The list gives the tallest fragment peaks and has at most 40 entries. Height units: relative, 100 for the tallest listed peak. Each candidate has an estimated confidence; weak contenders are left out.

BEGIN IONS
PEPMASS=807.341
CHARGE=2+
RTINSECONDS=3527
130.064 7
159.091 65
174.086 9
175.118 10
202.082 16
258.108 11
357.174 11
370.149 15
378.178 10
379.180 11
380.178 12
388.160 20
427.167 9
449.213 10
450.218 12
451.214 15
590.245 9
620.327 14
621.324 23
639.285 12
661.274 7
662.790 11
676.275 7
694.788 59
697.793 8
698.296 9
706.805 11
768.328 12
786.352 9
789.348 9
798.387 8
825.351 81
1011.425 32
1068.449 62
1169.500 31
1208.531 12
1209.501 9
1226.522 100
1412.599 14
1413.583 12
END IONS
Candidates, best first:
1. NSWGTGWGEN(-17.03)GYFR 0.70
Labelled peaks:
| m/z | ion |
|---|---|
| 159.091 | W immonium |
| 174.086 | a2 |
| 175.118 | y1 |
| 202.082 | b2 |
| 370.149 | b3-H2O |
| 388.160 | b3 |
| 427.167 | b4-H2O |
| 639.285 | y5 |
| 697.793 | y12-H2O++ |
| 698.296 | y12-NH3++ |
| 706.805 | y12++ |
| 768.328 | y6 |
| 825.351 | y7 |
| 1011.425 | y8 |
| 1068.449 | y9 |
| 1169.500 | y10 |
| 1209.501 | y11-NH3 |
| 1226.522 | y11 |
| 1412.599 | y12 |

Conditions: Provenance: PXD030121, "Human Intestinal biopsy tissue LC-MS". Organism: Homo sapiens. Experimental condition: material: colon biopsy tissue; clinical group: severe ulcerative colitis; treatment: none (no infliximab history). The digest was prepared with trypsin. Recorded with HCD fragmentation (instrument: Orbitrap Exploris 480).